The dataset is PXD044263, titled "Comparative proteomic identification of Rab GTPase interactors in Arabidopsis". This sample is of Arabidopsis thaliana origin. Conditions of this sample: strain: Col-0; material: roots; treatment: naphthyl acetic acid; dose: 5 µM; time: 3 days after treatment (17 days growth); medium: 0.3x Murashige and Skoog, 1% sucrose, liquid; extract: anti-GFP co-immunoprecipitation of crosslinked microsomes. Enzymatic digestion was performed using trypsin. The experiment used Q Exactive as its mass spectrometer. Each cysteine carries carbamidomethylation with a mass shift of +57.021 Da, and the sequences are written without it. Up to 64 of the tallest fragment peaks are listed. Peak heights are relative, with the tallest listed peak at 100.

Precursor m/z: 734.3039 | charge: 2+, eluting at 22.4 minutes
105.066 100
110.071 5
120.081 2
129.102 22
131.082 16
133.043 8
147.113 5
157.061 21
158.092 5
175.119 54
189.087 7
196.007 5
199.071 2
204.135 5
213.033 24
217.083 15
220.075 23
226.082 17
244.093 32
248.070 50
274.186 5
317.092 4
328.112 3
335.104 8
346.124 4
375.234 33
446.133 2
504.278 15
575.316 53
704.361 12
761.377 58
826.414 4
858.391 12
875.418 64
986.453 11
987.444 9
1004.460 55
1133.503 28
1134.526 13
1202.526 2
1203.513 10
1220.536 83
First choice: SCSEENGEAETVR (near certain, 99%)
Modified residues: only the fixed ones
Calculated mass: 1466.5944 Da
Precursor mass error: -0.8 ppm
Intensity explained: 76%
Backbone bonds with an ion: 11 of 12
Residues whose order the peaks leave open: S1-C2
Assignments: 133.043 immonium C(cam), 158.092 y1-NH3, 175.119 y1, 189.087 internal SE-CO, 199.071 internal SE-H2O, 217.083 internal SE, 220.075 a2, 226.082 internal EN-H2O, 244.093 internal EN, 248.070 b2, 274.186 y2, 317.092 b3-H2O, 328.112 internal SEE-H2O, 335.104 b3, 346.124 internal SEE, 375.234 y3, 446.133 b4-H2O, 504.278 y4, 575.316 y5, 704.361 y6, 761.377 y7, 858.391 y8-NH3, 875.418 y8, 986.453 y9-H2O, 987.444 y9-NH3, 1004.460 y9, 1133.503 y10, 1202.526 y11-H2O, 1203.513 y11-NH3, 1220.536 y11